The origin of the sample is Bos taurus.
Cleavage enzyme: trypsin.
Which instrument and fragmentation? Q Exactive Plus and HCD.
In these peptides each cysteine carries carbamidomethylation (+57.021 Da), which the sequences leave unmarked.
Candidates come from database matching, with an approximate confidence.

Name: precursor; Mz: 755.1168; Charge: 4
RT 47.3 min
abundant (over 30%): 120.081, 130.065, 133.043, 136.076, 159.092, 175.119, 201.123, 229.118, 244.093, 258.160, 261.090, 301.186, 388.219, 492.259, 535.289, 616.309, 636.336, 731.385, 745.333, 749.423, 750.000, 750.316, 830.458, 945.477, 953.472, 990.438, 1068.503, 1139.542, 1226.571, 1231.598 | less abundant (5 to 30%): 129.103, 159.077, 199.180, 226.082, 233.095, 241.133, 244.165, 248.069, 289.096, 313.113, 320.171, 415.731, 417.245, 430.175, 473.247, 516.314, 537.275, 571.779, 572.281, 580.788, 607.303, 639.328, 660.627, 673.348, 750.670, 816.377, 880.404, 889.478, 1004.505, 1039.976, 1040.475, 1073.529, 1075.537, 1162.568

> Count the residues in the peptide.
Residues: 28.

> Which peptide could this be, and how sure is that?
YRLPSNVDQSALSCSLSADGM[Oxidation]LTFSGPK (0.99)

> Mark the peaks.
120.08 = Imm-F, 129.10 = y1-H2O, 133.04 = Imm-C(cam), 136.08 = Imm-Y, 159.08 = internal SA, 201.12 = internal LS, 244.09 = internal DQ, 244.17 = y2, 248.07 = internal SC, 301.19 = y3, 320.17 = b2, 388.22 = y4, 415.73 = b7 2+, 473.25 = b8 2+, 535.29 = y5, 537.28 = b9 2+, 571.78 = b10-H2O 2+, 572.28 = b10-NH3 2+, 580.79 = b10 2+, 607.30 = b11-H2O 2+, 616.31 = b11 2+, 636.34 = y6, 731.39 = b6, 749.42 = y7, 830.46 = b7, 889.48 = y9-CH4SO, 945.48 = b8, 953.47 = y9, 1004.51 = y10-CH4SO, 1068.50 = y10, 1073.53 = b9, 1075.54 = y11-CH4SO, 1139.54 = y11, 1162.57 = y12-CH4SO, 1226.57 = y12, 1231.60 = b11

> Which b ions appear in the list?
b2, b6, b7, b8, b9, b10 and b11.

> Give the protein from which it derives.
Alpha-crystallin A chain (CRYAA, P02470), residues 118 to 145.